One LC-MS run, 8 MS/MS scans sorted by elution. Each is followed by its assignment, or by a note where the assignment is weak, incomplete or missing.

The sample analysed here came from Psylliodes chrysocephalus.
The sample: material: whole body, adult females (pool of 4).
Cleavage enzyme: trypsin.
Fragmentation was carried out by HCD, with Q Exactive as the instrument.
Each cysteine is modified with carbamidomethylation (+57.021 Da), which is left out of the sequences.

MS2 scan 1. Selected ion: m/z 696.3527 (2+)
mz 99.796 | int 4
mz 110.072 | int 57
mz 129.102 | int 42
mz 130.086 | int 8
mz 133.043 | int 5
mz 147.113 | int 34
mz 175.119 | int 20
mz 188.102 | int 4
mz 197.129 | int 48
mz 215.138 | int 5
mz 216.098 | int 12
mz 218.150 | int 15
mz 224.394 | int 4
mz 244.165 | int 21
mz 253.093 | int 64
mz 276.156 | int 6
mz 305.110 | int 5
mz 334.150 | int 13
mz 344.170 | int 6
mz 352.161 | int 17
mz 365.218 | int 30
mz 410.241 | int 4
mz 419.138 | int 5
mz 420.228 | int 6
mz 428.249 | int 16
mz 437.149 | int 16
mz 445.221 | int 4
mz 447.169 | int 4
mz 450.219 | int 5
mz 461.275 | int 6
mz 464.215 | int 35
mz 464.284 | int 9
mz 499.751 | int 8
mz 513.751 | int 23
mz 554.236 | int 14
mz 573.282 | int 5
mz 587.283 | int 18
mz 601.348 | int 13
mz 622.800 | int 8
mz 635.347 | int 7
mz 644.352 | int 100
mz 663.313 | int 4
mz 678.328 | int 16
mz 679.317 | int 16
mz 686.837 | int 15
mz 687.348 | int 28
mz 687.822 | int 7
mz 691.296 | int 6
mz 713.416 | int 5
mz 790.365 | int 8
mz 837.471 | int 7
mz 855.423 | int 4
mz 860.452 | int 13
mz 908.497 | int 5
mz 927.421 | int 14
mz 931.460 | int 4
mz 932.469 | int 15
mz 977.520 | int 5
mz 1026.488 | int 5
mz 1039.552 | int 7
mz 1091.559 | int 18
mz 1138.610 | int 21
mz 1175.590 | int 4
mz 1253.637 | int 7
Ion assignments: y_1 +K = 147.11; y_2 +A = 218.15; y_3 +F = 365.22; y_4 +V = 464.28; y_5 +H = 601.35; y_7 +HV = 837.47; y_8 +A = 908.50; y_9 +M = 1039.55; y_10 +V = 1138.61; y_11 +D = 1253.64; b_2 +HD = 253.09; b_3 +V = 352.16; b_5 +MA = 554.24; b_6 +H = 691.30; b_7 +V = 790.37; b_8 +H = 927.42; b_8++ = 464.22; b_9 +V = 1026.49; b_9++ = 513.75; b_10++ +F = 587.28; b_11++ +A = 622.80; y_1-H2O = 129.10; y_1-NH3 = 130.09; b_3-H2O = 334.15; p-NH3++ = 687.35; immonium H = 110.07
Peptide call: HDVMAHVHVFAK isolated at M+1 (confidence 90%)
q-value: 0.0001
Source protein: Adenylosuccinate lyase (PSYICH_LOCUS4437, A0A9P0CN10)
Species: Psylliodes chrysocephalus

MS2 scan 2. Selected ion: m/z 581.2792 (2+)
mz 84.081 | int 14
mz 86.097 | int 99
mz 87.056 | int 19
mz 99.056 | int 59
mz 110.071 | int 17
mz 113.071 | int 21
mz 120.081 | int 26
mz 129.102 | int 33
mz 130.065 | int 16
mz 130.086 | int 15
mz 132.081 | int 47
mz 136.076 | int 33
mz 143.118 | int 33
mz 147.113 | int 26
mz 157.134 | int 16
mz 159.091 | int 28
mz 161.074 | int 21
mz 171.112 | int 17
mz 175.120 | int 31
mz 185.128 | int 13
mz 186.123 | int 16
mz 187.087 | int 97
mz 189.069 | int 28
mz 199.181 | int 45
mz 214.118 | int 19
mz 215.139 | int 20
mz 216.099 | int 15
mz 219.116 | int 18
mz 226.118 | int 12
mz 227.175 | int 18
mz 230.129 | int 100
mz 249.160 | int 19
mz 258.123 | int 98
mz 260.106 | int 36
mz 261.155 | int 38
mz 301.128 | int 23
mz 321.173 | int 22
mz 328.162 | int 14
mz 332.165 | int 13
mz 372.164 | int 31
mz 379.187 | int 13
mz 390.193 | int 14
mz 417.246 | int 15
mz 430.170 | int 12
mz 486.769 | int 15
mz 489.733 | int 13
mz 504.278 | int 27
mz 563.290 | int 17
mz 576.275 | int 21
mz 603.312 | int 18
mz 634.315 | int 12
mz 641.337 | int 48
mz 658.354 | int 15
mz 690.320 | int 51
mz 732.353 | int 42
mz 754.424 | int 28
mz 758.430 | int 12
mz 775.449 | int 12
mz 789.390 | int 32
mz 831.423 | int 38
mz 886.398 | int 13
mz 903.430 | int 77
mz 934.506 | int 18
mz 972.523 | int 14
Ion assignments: y_1 +K = 147.11; y_2 +N = 261.16; y_3 +E = 390.19; y_4 +W = 576.28; y_5 +N = 690.32; y_6 +V = 789.39; y_7 +N = 903.43; b_2 +AW = 258.12; b_3 +N = 372.16; y_1-H2O = 129.10; y_1-NH3 = 130.09; y_7-NH3 = 886.40; a_2 = 230.13; internal-NVN = 328.16; internal-NWE = 430.17; immonium K-NH3 = 84.08; immonium N = 87.06; immonium W = 159.09
Peptide call: AWNVNWENK isolated at M+1 (confidence 99%)
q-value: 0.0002
Source protein: FERM domain-containing protein (PSYICH_LOCUS11397, A0A9P0GGX1)
Species: Psylliodes chrysocephalus

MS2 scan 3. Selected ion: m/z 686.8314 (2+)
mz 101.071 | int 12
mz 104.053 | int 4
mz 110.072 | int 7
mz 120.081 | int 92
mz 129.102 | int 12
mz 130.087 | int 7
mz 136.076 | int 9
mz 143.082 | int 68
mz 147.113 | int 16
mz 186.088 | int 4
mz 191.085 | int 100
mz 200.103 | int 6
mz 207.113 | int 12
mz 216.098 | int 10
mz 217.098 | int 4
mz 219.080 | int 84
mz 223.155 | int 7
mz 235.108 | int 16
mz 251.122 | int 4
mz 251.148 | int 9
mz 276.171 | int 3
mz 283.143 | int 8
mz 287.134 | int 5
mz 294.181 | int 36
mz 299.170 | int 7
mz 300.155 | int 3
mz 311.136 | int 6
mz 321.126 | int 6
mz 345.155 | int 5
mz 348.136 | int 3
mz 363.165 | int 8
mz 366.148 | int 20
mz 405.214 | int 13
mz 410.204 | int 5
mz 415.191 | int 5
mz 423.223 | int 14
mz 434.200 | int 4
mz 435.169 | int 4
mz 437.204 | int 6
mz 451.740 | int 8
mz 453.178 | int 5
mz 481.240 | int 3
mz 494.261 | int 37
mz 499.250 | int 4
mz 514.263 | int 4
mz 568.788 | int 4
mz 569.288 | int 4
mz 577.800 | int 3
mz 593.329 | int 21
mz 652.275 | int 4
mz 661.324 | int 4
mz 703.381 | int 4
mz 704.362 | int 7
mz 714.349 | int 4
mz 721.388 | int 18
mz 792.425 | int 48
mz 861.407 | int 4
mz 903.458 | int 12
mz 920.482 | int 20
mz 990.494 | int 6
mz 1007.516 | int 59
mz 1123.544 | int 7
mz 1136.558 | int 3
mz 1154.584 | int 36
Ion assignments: y_1 +K = 147.11; y_2 +F = 294.18; y_3 +E = 423.22; y_4 +A = 494.26; y_5 +V = 593.33; y_6 +Q = 721.39; y_7 +A = 792.43; y_8 +Q = 920.48; y_9 +S = 1007.52; y_10 +F = 1154.58; y_10++ = 577.80; b_2 +SM = 219.08; b_3 +F = 366.15; b_4 +S = 453.18; b_6 +QA = 652.28; y_1-H2O = 129.10; y_1-NH3 = 130.09; y_2-H2O = 276.17; y_3-H2O = 405.21; y_6-H2O = 703.38; y_6-NH3 = 704.36; y_8-NH3 = 903.46; y_8-H2O++ = 451.74; y_9-NH3 = 990.49; y_10-H2O++ = 568.79; y_10-NH3++ = 569.29; b_3-H2O = 348.14; b_4-H2O = 435.17; a_2 = 191.09; internal-QA = 200.10; internal-FS-CO = 207.11; internal-SQ = 216.10; internal-FS-H2O = 217.10; internal-FS = 235.11; internal-SQA = 287.13; internal-AQV = 299.17; internal-VAE = 300.16; internal-FSQ-H2O = 345.16; internal-FSQ = 363.17; internal-SQAQ = 415.19; internal-FSQA = 434.20; immonium Q = 101.07; immonium M = 104.05; immonium F = 120.08
Peptide call: SMFSQAQVAEFK (confidence 99%)
Error: -0.8 ppm
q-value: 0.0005
Source protein: EF-hand domain-containing protein (PSYICH_LOCUS14767, A0A9P0D530)
Species: Psylliodes chrysocephalus

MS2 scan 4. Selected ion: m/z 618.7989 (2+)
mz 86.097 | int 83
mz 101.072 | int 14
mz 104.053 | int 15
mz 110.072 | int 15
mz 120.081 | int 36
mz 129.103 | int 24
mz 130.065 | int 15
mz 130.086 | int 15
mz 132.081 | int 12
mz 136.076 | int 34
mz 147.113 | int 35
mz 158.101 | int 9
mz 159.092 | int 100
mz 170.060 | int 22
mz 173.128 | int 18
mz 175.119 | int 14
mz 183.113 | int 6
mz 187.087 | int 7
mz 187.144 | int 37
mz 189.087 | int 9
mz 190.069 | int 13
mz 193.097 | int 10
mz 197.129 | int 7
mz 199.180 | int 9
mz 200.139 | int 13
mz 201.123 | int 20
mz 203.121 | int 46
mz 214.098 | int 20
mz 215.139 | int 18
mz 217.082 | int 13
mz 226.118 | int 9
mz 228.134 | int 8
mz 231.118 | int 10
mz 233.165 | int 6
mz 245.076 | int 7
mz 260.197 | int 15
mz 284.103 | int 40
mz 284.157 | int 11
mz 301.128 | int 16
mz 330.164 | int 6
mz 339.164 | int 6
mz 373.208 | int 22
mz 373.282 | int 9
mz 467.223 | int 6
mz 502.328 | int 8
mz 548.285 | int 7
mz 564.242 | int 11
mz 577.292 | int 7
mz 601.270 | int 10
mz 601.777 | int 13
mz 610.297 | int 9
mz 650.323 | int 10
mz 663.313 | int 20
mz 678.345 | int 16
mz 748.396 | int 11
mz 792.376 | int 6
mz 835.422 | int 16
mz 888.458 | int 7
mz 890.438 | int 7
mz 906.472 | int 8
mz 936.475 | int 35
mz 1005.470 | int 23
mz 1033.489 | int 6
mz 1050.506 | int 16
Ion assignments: y_1 +R = 175.12; y_4 +EML = 548.29; y_5 +D = 663.31; y_7 +NL = 890.44; y_8 +D = 1005.47; b_2 +MV = 231.12; a_2 = 203.12; immonium L/I = 86.10; immonium M = 104.05
Peptide call: MVDNLDEMLR isolated at M+1 (confidence 60%)

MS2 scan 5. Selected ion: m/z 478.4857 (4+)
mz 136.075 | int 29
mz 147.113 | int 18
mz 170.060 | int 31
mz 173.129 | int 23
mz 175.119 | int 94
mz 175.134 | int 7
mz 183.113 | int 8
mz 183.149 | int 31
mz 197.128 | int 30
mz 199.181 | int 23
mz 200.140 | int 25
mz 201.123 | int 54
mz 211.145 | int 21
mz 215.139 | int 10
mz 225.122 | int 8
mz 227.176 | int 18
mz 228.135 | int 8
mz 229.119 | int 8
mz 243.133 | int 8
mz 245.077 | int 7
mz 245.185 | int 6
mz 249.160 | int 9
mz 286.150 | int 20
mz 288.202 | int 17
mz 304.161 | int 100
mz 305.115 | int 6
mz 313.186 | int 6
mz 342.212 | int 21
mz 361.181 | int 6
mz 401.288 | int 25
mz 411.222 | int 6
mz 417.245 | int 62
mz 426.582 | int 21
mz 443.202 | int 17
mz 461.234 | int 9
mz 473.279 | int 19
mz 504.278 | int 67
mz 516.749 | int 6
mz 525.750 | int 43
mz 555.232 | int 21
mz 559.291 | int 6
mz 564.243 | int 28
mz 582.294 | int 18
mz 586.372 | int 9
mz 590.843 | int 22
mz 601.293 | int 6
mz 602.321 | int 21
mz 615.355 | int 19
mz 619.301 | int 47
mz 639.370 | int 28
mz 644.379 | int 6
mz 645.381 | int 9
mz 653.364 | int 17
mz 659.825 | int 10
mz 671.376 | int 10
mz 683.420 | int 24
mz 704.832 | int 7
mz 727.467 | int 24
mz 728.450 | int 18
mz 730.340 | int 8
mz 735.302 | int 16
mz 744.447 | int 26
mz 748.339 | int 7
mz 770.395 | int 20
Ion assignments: y_1 +R = 175.12; y_2 +E = 304.16; y_3 +L = 417.25; y_4 +S = 504.28; y_5 +D = 619.30; y_6 +E = 748.34; y_9++ +D[Cation:Na]EL = 564.24; b_2 +AK = 200.14; b_6 = 671.38; b_8++ +LD[Cation:Na] = 461.23; b_9++ +E = 525.75; b_10++ +L = 582.29; y_2-H2O = 286.15; y_5-H2O = 601.29; y_6-H2O = 730.34; y_9-H2O++ = 555.23; b_2-NH3 = 183.11; b_6-H2O = 653.36; b_9-H2O++ = 516.75; internal-SL-CO = 173.13; internal-TL-H2O = 197.13; internal-SL = 201.12; internal-TL = 215.14; internal-LE-H2O = 225.12; internal-LE = 243.13; internal-ED = 245.08
Peptide call: AKLEQTLDELEDSLER and a sodium ion in place of a proton (+21.982 Da), position not fixed by the fragments (confidence 90%)
Source protein: Myosin heavy chain, muscle (PSYICH_LOCUS1747, A0A9P0CBR1)
Species: Psylliodes chrysocephalus

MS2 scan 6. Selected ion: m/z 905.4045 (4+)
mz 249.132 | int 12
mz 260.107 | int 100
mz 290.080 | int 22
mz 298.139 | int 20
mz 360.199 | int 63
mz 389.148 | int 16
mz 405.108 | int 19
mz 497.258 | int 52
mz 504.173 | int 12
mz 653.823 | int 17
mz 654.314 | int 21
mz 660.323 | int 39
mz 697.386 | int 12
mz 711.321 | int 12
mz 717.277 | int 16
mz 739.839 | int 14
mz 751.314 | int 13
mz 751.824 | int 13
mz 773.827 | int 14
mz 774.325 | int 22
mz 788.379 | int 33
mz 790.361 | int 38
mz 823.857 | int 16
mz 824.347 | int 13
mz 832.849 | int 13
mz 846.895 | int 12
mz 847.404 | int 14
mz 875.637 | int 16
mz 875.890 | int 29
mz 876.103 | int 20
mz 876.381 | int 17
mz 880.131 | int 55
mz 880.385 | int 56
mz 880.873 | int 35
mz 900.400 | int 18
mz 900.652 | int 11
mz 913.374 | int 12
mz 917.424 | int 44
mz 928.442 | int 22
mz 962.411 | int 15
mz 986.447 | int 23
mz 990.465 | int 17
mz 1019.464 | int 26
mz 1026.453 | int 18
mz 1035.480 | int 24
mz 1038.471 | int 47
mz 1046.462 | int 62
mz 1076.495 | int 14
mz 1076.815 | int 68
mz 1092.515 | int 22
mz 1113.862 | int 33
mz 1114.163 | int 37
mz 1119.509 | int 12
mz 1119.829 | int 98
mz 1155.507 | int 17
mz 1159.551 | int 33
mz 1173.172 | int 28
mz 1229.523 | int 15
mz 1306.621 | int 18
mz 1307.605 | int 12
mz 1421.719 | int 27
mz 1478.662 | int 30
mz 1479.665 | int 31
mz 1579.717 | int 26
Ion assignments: y_3 +GQR = 360.20; y_4 +H = 497.26; y_4++ = 249.13; y_5 +Y = 660.32; y_6 +Q = 788.38; y_7 +E = 917.42; y_8 +E = 1046.46; y_9 +L = 1159.55; y_10 +F = 1306.62; y_10++ = 653.82; y_11++ +D = 711.32; y_12 +G = 1478.66; y_12++ = 739.84; y_13 +T = 1579.72; y_13++ = 790.36; y_14++ +L = 846.90; y_15++ +Y = 928.44; y_17++ +VD = 1035.48; y_27+++ = 1076.50; y_28+++ +E = 1119.51; b_2 +VC = 260.11; b_3 +E = 389.15; b_4 +D = 504.17; b_12++ = 717.28; b_13++ +L = 773.83; b_15++ +VD = 880.87; b_16++ +Y = 962.41; b_20++ = 1155.51; b_23+++ +FLE = 900.40; internal-CE = 290.08; internal-CED = 405.11; b_13++ M+1 = 774.33; y_14++ M+1 = 847.40; y_12 M+1 = 1479.67
Peptide call: VCEDGSSFNHYHLVDYLTGDFLEEQYHGQR isolated at M+3 (confidence 99%)
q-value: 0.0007
Source protein: Ferritin (PSYICH_LOCUS2636, A0A9P0CF50)
Species: Psylliodes chrysocephalus

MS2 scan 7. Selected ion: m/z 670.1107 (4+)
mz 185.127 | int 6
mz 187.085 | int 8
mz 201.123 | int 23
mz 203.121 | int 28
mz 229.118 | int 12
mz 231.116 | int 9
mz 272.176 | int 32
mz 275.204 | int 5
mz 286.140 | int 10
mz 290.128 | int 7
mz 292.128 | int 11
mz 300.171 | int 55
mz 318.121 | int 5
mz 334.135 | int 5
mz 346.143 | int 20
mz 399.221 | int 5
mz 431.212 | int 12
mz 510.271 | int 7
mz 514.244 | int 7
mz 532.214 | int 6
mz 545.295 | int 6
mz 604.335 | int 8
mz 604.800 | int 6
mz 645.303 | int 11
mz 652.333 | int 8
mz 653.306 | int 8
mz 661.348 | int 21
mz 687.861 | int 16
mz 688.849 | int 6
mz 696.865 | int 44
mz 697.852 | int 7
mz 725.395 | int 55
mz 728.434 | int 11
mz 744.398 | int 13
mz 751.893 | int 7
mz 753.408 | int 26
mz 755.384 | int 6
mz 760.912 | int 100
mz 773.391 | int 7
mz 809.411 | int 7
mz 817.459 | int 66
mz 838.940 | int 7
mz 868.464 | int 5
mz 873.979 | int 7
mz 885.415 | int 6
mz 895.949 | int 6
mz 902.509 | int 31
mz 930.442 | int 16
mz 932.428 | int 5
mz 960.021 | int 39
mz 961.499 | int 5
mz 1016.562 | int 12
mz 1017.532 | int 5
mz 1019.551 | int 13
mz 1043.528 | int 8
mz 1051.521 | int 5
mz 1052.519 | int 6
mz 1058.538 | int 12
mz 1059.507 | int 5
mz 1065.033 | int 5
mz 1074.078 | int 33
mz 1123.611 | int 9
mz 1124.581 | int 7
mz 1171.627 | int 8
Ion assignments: y_2 +KK = 275.20; y_11++ = 604.34; y_13++ +LE = 725.40; y_14++ +A = 760.91; y_15++ +L = 817.46; y_17++ +GL = 902.51; y_18++ +D = 960.02; y_19++ +I = 1016.56; y_20++ +D = 1074.08; y_21++ +V = 1123.61; b_2 +IW = 300.17; b_3 +M = 431.21; b_5 +VD = 645.30; b_8 +IDG = 930.44; b_9 +L = 1043.53; b_21-NH3++ = 1124.58; a_2 = 272.18; internal-LA = 185.13; internal-DI-CO = 201.12; internal-MV-CO = 203.12; internal-DI = 229.12; internal-MV = 231.12; internal-IDG = 286.14; internal-MVD = 346.14; internal-IDGL = 399.22
Peptide call: IWMVDIDGLLALERPEGGLEGHKK isolated at M+1 (confidence 99%)
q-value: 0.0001
Source protein: Malic enzyme (PSYICH_LOCUS2611, A0A9P0CCI7)
Species: Psylliodes chrysocephalus

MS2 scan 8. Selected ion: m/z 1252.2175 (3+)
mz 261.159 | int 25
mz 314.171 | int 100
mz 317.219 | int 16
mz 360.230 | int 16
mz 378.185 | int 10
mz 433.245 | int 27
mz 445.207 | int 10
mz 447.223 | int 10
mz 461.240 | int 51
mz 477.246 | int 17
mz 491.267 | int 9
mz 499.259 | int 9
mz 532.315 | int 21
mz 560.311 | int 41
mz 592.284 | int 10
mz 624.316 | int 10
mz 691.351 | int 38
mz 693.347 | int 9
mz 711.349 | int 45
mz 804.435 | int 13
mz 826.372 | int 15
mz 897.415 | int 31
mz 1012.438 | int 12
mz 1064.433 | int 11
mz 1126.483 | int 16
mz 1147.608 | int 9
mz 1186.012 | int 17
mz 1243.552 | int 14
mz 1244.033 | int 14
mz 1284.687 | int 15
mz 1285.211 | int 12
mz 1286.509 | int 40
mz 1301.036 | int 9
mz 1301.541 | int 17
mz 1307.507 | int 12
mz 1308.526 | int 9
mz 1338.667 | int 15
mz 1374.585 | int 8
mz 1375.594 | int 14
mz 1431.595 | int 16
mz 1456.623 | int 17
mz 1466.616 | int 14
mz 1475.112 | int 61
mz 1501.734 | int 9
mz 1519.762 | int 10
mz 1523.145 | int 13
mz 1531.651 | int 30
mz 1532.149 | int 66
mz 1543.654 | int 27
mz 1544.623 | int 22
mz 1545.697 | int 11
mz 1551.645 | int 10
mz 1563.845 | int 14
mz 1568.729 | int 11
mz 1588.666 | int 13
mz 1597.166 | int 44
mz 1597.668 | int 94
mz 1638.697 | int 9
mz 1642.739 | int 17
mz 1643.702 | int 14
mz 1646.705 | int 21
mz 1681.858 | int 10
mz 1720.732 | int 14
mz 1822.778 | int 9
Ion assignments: y_3 +GIK = 317.22; y_4 +C = 477.25; y_5 +F = 624.32; y_6 +S = 711.35; y_7 +D = 826.37; y_8 +A = 897.42; y_9 +D = 1012.44; y_10 +N = 1126.48; y_11 +C = 1286.51; y_13 +GI = 1456.62; y_14 +S = 1543.65; y_15 +V = 1642.74; y_21++ = 1186.01; y_22++ +D = 1243.55; y_23++ +D = 1301.04; y_24++ +F = 1374.59; y_25++ +N = 1431.60; y_26++ +S = 1475.11; y_27++ +I = 1531.65; y_28++ +M = 1597.17; y_29++ +V = 1646.71; b_3 +AEL = 314.17; b_4 +F = 461.24; b_5 +V = 560.31; b_6 +M = 691.35; b_7 +I = 804.44; b_29++ = 1638.70; y_6-H2O = 693.35; y_26-NH3++ = 1466.62; y_27-NH3++ = 1523.15; y_28-NH3++ = 1588.67; a_4 = 433.25; a_5 = 532.32; internal-LF = 261.16; internal-LFV = 360.23; internal-FVM = 378.19; internal-LFVM = 491.27; internal-RVDQ = 499.26; y_23++ M+1 = 1301.54; y_27++ M+1 = 1532.15; y_28++ M+1 = 1597.67
Peptide call: AELFVMISNFDDDRVDQDVSGICNDADSFCGIK isolated at M+2 (confidence 85%); else AELFVMISN[Deamidated]FDDDRVDQDVSGICNDADSFCGIK isolated at M+1 (confidence 10%)
Deamidation and a 13C precursor both add about 1 Da.
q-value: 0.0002
Source protein: Tyrosinase copper-binding domain-containing protein (PSYICH_LOCUS2862, A0A9P0CNQ5)
Species: Psylliodes chrysocephalus